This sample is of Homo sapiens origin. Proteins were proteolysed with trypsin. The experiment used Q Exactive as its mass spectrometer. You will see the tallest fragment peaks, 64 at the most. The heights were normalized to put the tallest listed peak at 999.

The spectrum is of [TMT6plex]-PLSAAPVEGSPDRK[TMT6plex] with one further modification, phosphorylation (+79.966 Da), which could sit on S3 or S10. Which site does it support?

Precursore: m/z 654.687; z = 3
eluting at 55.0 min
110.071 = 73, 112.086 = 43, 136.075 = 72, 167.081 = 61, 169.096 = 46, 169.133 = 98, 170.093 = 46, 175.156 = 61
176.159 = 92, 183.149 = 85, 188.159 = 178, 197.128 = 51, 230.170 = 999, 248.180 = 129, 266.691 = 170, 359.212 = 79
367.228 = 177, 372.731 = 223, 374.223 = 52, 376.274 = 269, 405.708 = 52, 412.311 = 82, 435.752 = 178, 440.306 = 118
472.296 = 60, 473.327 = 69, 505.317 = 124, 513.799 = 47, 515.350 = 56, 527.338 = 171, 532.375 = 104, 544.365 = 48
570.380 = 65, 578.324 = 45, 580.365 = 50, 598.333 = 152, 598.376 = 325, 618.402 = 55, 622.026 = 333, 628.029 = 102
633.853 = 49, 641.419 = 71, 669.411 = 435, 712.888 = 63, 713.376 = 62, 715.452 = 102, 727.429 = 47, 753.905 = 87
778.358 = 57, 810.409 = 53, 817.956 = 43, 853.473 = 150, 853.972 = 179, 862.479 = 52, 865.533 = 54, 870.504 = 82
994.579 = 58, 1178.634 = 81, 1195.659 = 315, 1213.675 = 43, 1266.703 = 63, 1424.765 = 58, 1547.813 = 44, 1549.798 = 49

With the modification at S10, the peptide reads [TMT6plex]-PLSAAPVEGS[Phospho]PDRK[TMT6plex]. A modification at S10 accounts for b(3) at 527.338, b(4) at 598.376 and b(5) at 669.411, whereas one at S3 does not.

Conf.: secure, 99%
Explained peaks: 112.086 = imm(R-17); 169.096 = int(AP); 169.133 = int(PV-28); 197.128 = int(PV); 230.170 = cleaved tag; 266.691 = y(2)^2; 372.731 = y(4)^2; 376.274 = y(1); 412.311 = a(2); 435.752 = y(6)-98^2; 440.306 = b(2); 515.350 = y(2)-17; 527.338 = b(3); 532.375 = y(2); 570.380 = a(4); 580.365 = b(4)-18; 598.333 = y(9)-98^2; 598.376 = b(4); 622.026 = precursor-98^3; 633.853 = y(10)-98^2; 641.419 = a(5); 669.411 = b(5); 712.888 = y(12)-98^2; 727.429 = y(4)-17; 865.533 = b(7); 870.504 = y(6)-98; 994.579 = b(8); 1195.659 = y(9)-98; 1266.703 = y(10)-98; 1424.765 = y(12)-98